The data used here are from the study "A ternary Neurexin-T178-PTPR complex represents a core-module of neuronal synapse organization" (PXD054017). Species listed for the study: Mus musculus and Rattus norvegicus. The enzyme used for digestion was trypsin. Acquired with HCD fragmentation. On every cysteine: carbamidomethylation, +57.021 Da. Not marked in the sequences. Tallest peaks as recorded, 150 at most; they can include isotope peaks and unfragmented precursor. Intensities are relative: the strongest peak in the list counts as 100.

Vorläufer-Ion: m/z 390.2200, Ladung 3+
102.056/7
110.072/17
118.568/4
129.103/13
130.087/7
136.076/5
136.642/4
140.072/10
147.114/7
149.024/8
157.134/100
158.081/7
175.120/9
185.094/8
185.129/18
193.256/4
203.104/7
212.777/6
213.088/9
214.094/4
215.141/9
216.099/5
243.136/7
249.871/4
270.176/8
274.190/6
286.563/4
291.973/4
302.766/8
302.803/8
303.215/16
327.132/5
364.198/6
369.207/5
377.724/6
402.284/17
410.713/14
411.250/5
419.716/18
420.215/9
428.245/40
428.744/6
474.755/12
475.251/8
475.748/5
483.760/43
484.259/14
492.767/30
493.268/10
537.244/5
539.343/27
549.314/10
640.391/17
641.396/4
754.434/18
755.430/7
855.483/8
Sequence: ALETNTHVRK
Reliability: very strong
Modified residues: none; Formula: C49H85N17O16; Precursor mass error: +1.8 ppm; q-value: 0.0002
Peak labels:
y1: 147.114
y2: 303.215
y3: 402.284
y4: 539.343
y4(2+): 270.176
y5: 640.391
y6: 754.434
y6(2+): 377.724
y7: 855.483
y7(2+): 428.245
y8(2+): 492.767
y9(2+): 549.314
b2: 185.129
y1-H2O: 129.103
y1-NH3: 130.087
y6-NH3(2+): 369.207
y8-H2O(2+): 483.760
a2: 157.134
internal-LE-CO: 215.141
internal-TN: 216.099
internal-LE: 243.136
immonium E: 102.056
immonium H: 110.072
y7(2+)+i: 428.744
y8-H2O(2+)+i: 484.259
y8(2+)+i: 493.268
y5+i: 641.396